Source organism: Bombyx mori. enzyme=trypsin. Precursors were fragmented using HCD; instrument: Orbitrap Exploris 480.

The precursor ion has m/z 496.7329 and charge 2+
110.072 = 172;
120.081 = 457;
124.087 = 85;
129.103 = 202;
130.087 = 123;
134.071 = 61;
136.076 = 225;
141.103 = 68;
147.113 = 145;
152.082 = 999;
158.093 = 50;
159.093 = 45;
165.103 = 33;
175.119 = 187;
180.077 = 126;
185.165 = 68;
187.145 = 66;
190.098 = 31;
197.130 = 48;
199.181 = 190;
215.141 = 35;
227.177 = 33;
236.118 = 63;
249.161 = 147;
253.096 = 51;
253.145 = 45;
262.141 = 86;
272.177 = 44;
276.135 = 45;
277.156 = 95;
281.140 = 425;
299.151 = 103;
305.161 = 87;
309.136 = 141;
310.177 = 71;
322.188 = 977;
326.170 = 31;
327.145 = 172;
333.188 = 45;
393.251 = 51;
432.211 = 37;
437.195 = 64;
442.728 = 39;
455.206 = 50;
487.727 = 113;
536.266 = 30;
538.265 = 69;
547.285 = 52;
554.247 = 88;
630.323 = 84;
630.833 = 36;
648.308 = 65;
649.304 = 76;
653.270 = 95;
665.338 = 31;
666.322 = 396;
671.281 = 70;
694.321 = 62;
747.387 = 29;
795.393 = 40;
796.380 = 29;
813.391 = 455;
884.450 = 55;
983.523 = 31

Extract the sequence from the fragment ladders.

In neutral form, the 2+ precursor at m/z 496.7329 has a mass of 991.451 Da.

Start at 19.018 (water plus a proton) and follow the y series from the C-terminus:
y1 175.119: +156.101 = R
y2 322.188: +147.069 = F
y4 538.265: +216.077 = a gap, perhaps D + T, or E + S
y5 666.322: +128.057 = Q
y6 813.391: +147.069 = F
Going from the last y ion to the whole peptide (MH+): 179.07 = H with the terminal +42.01

b series, reading in from the N-terminus, initial value a proton (1.007):
b1 180.077: +179.070 = H with the terminal +42.01
b2 327.145: +147.068 = F
b3 455.206: +128.061 = Q
b5 671.281: +216.075 = a gap, perhaps D + T, or E + S
From: last b ion; to: whole peptide (MH+ - H2O); difference: 303.17 = a gap, perhaps F + R

Combined: (ac)-HFQ[216.075 Da]FR. These steps give only the mass of each gap.

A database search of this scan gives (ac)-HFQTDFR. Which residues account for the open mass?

The gap of 216.075 is TD, calculated 216.075.
Whole peptide: calculated 991.451 Da, measured 991.451.

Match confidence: 85%
Annotation: a1 at 152.082 | y2 at 322.188 | Imm-F at 120.081 | y6 at 813.391 | y5 at 666.322 | y1 at 175.119 | Imm-H at 110.072 | b2 at 327.145 | b2-H2O at 309.136 | b1 at 180.077 | prec-H2O(2+) at 487.727 | a2 at 299.151 | b5-H2O at 653.270 | y2-NH3 at 305.161 | b5 at 671.281 | y4 at 538.265 | y5-H2O at 648.308 | b3-H2O at 437.195 | b3 at 455.206 | y1-NH3 at 158.093 | int. FQ at 276.135